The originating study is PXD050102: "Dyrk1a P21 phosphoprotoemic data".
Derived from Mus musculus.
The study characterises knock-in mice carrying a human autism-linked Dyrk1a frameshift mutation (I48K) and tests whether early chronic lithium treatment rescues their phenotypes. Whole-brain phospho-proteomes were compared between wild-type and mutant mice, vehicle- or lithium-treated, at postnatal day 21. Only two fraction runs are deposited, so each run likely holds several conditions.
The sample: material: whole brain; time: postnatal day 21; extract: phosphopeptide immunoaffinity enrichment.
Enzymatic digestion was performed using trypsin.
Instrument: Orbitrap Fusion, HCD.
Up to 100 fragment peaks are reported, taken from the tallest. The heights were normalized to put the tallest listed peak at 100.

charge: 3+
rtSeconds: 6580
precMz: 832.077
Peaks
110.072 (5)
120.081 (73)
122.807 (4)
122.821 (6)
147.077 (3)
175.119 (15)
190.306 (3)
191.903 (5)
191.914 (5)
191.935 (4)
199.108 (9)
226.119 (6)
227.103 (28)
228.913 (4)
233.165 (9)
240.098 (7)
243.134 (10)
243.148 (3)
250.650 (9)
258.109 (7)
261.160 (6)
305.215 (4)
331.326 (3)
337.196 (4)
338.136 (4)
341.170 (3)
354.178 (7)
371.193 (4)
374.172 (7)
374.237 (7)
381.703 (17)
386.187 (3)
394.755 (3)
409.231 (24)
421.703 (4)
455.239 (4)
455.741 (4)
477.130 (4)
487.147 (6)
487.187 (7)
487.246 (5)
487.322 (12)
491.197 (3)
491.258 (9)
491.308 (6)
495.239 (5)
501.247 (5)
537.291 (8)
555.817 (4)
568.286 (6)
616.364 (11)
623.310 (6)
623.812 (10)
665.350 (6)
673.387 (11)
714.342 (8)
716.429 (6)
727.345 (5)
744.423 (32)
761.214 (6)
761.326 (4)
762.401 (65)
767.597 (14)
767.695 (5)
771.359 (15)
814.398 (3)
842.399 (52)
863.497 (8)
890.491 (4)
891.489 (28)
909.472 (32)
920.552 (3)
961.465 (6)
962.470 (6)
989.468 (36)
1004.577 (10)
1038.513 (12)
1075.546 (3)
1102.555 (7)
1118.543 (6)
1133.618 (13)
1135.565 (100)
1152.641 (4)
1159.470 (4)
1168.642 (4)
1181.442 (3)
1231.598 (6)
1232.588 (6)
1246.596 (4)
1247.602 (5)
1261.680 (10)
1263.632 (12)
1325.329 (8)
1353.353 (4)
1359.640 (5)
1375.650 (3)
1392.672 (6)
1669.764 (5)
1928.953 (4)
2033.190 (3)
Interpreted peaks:
y1 +R	175.119
y3 +PH	409.231
y4 +Q	537.291
y5 +Q	665.350
y6 +P	762.401
y6^2	381.703
y7 +F	909.472
y7^2	455.239
y8 +E	1038.513
y9 +P	1135.565
y9^2	568.286
y10 +Q	1263.632
y11 +E	1392.672
b3 +[TMTpro]-S[Phospho]LE	714.342
b4 +G	771.359
b5 +A	842.399
b6 +F	989.468
b7 +L	1102.555
b8 +E	1231.598
b9 +Q	1359.640
y9-NH3	1118.543
y10-NH3	1246.596
y10-H2O^2	623.310
y11-NH3	1375.650
b2-H3PO4	487.322
b3-H3PO4	616.364
b4-H3PO4	673.387
b5-H3PO4	744.423
b6-H3PO4	891.489
b7-H3PO4	1004.577
b8-H3PO4	1133.618
b9-H3PO4	1261.680
int PE-CO	199.108
int QP	226.119
int PE	227.103
int FL-CO	233.165
int EQ-H2O	240.098
int LE	243.134
int EQ	258.109
int FL	261.160
int PQQ	354.178
int LEQ	371.193
int PEF	374.172
int FPQQ	501.247
int PEFPQQ	727.345
Imm-H	110.072
Imm-F	120.081
intact tag	305.215
y7^2 13C	455.741
y10-H2O^2 13C	623.812
y10-NH3 13C	1247.602
Assignment: [TMTpro]-S[Phospho]LEGAFLEQPEFPQQPHR
Conf.: 99%
Other contenders: none in contention
Molecular formula: C103[13C]7H166N27[15N]2O35P | Theoretical neutral mass: 2493.2014 Da | Bonds covered: 14 of 17 | Organism: Mus musculus | Precursor neutral mass: 2493.209 Da | Residues whose order the peaks leave open: S1-E3, P16-H17